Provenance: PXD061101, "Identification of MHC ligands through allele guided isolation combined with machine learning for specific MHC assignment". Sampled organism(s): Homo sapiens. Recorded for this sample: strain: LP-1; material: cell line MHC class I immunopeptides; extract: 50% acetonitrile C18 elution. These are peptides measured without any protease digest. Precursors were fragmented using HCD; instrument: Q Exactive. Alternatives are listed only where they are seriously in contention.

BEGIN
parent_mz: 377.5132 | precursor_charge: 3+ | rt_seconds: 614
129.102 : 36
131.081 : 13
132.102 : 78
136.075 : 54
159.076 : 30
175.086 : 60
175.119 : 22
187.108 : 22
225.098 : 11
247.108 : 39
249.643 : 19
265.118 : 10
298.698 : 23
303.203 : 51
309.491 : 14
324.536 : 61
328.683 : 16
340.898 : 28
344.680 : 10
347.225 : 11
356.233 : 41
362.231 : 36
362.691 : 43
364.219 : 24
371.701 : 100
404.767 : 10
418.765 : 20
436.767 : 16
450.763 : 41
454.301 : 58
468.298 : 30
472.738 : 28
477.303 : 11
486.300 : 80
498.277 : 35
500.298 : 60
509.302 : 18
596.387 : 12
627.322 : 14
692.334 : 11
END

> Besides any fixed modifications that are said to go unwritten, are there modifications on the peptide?
No, none.

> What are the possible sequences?
EYNPEHVSR
Probability correct: 0.98

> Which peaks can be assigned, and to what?
y1 = 175.119, y4 = 498.277, y4++ = 249.643, y5 = 627.322, y6++ = 362.691, a2 = 265.118, immonium Y = 136.075